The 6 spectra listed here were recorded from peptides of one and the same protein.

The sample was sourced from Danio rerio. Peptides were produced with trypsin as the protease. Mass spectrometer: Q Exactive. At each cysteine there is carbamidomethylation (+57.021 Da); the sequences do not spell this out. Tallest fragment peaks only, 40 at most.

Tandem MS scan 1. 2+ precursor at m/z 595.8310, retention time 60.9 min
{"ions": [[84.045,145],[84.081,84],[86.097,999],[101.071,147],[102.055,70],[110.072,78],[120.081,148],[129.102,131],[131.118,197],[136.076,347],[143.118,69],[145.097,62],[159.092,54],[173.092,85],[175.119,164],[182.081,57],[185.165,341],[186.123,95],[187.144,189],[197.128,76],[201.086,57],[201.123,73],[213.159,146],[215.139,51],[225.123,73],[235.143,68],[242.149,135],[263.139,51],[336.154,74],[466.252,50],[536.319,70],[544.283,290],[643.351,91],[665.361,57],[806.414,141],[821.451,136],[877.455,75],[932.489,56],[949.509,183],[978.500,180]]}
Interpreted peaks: E-H2O immonium = 84.045 | L/I immonium = 86.097 | Q immonium = 101.071 | E immonium = 102.055 | Y immonium = 136.076 | y1 = 175.119 | b2-NH3 = 225.123 | internal YV-CO = 235.143 | b2 = 242.149 | internal YV = 263.139 | y8-H2O++ = 466.252 | y4 = 536.319 | y5 = 665.361 | y7 = 821.451 | y8-NH3 = 932.489 | y8 = 949.509
Possible identities:
1. LQQGVEYVVR (99%)

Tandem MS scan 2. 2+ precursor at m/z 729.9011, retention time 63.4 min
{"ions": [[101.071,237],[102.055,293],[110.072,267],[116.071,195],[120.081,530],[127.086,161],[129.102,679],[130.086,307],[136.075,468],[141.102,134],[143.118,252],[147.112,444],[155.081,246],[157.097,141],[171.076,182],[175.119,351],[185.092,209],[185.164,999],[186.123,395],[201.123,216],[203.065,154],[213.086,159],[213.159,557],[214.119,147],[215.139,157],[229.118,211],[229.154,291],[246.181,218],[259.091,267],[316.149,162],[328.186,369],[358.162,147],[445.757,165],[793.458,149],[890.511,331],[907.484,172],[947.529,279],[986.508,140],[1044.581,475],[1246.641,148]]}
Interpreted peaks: E immonium = 102.055 | H immonium = 110.072 | internal PG-CO = 127.086 | y1-H2O = 129.102 | y1-NH3 = 130.086 | y1 = 147.112 | internal PG = 155.081 | internal SP-CO = 157.097 | internal SP = 185.092 | a2 = 185.164 | internal LD-CO = 201.123 | internal DS = 203.065 | b2 = 213.159 | internal LD = 229.118 | y2-NH3 = 229.154 | y2 = 246.181 | internal LDS = 316.149 | b3 = 328.186 | y8++ = 445.757 | y7 = 793.458 | y8 = 890.511 | y9 = 947.529 | y10 = 1044.581 | y12 = 1246.641
Possible identities:
1. VLDSPGPPAHIEVK (99%)

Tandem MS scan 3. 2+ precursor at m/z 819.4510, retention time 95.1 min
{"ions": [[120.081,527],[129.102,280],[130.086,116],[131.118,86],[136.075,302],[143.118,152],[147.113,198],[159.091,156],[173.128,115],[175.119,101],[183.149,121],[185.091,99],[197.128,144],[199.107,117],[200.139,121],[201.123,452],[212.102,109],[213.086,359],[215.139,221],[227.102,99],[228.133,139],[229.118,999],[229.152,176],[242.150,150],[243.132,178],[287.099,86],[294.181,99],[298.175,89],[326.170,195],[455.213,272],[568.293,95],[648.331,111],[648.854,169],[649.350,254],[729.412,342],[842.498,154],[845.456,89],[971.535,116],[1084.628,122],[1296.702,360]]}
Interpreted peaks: y1-H2O = 129.102 | y1-NH3 = 130.086 | y1 = 147.113 | internal PD-CO = 185.091 | a2 = 201.123 | internal PD = 213.086 | internal EI-CO = 215.139 | b2 = 229.118 | internal EI = 243.132 | internal IPD = 326.170 | internal EIPD = 455.213 | internal PDIEL = 568.293 | y11++ = 648.854 | b6-H2O = 649.350 | y6 = 729.412 | y7 = 842.498 | y8 = 971.535 | y9 = 1084.628 | y11 = 1296.702
Possible identities:
1. VEIPDIELPDELKK (99%)

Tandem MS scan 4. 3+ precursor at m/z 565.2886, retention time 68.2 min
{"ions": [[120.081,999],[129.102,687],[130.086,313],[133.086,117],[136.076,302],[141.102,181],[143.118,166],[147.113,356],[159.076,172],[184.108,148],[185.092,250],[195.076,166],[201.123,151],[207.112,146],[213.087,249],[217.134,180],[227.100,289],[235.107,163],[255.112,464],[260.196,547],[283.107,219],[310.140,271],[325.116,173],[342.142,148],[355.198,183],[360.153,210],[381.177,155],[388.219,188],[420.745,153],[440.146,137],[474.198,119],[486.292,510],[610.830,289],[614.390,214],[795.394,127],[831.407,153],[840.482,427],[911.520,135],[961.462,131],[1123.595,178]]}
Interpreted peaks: F immonium = 120.081 | y1-H2O = 129.102 | y1-NH3 = 130.086 | y1 = 147.113 | a2 = 184.108 | internal DP-CO = 185.092 | b2-NH3 = 195.076 | internal DP = 213.087 | y2 = 260.196 | internal DPP = 310.140 | b3-NH3 = 342.142 | internal PEK = 355.198 | internal PFD = 360.153 | internal PPDA = 381.177 | y7++ = 420.745 | b4 = 474.198 | y4 = 486.292 | y11++ = 610.830 | y5 = 614.390 | y7 = 840.482 | y8 = 911.520 | y10 = 1123.595
Possible identities:
1. NPFDPPDAPEKPEIK (99%)

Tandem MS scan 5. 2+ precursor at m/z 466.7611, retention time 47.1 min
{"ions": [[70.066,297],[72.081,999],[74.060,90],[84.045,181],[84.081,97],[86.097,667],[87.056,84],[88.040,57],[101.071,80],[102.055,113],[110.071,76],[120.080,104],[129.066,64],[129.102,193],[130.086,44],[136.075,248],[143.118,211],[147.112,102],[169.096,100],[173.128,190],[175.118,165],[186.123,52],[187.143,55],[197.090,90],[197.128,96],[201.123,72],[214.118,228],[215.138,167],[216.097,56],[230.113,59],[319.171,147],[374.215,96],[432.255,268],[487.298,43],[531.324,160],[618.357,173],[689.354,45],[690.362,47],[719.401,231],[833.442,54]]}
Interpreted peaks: V immonium = 72.081 | T immonium = 74.060 | L/I immonium = 86.097 | N immonium = 87.056 | internal IS-CO = 173.128 | y1 = 175.118 | a2 = 186.123 | b2-NH3 = 197.090 | internal IS = 201.123 | b2 = 214.118 | internal NT = 216.097 | y3 = 319.171 | y4 = 432.255 | y5 = 531.324 | y6 = 618.357 | y7 = 719.401 | y8 = 833.442
Possible identities:
1. VNTSVISGR (99%)

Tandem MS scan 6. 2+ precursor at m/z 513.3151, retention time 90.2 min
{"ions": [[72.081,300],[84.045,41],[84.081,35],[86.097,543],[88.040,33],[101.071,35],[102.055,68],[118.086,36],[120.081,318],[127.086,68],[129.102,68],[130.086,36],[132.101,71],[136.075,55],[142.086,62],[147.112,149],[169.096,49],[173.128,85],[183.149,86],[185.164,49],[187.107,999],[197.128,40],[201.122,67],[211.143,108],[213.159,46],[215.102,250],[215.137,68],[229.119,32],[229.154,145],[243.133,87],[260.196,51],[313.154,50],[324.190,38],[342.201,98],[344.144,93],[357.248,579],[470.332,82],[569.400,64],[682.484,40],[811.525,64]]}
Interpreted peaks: V immonium = 72.081 | E-H2O immonium = 84.045 | K-NH3 immonium = 84.081 | L/I immonium = 86.097 | a1 = 88.040 | E immonium = 102.055 | y1-H2O = 129.102 | y1-NH3 = 130.086 | y1 = 147.112 | internal IP-CO = 183.149 | internal IV-CO = 185.164 | a2 = 187.107 | internal VE-CO = 201.122 | internal IP = 211.143 | internal IV = 213.159 | b2 = 215.102 | internal EI-CO = 215.137 | internal VE = 229.119 | internal EI = 243.133 | y2 = 260.196 | internal VEI-H2O = 324.190 | internal VEI = 342.201 | b3 = 344.144 | y3 = 357.248 | y4 = 470.332 | y5 = 569.400 | y6 = 682.484 | y7 = 811.525
Possible identities:
1. DVEIVIPLK (99%)

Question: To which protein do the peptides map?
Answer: Titin isoform X1 (ttn.2, A0AC58GHF7).